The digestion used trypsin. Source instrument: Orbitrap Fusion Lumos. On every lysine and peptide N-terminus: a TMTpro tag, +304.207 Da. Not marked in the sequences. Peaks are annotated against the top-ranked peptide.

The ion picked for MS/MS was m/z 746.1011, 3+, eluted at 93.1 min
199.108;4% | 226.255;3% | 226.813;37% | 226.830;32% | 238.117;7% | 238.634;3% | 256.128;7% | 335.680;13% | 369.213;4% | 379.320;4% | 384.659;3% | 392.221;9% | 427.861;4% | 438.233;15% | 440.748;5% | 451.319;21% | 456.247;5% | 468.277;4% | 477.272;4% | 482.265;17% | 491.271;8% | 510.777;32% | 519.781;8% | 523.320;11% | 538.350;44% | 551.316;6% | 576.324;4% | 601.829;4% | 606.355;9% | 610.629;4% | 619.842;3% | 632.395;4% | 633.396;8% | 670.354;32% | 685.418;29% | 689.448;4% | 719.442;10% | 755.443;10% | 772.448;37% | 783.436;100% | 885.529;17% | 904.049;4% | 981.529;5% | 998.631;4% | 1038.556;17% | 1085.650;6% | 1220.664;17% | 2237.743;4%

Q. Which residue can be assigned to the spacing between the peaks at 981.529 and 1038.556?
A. Here the gap is 57.027, a match for glycine (G) with its residue mass of 57.021.

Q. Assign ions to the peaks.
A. 199.11 (PT internal) | 238.12 (PTG-H2O internal) | 256.13 (PTG internal) | 369.21 (LPTG internal) | 451.32 (y1+) | 456.25 (PTGLS internal) | 523.32 (b2+) | 538.35 (y2+) | 606.36 (b3-CH4SO+) | 670.35 (b3+) | 685.42 (y3+) | 719.44 (b4-CH4SO+) | 755.44 (a4+) | 772.45 (y4+) | 783.44 (b4+) | 885.53 (y5+) | 981.53 (b6+) | 1038.56 (b7+) | 1085.65 (y7+) | 1220.66 (b9-H2O+)

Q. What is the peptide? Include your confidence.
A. AFM[+15.9949]LPTGLSLLSFSK (0.99)

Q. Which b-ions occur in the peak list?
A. b2, b3, b4, b6 and b7.

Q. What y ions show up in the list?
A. y1, y2, y3, y4, y5 and y7.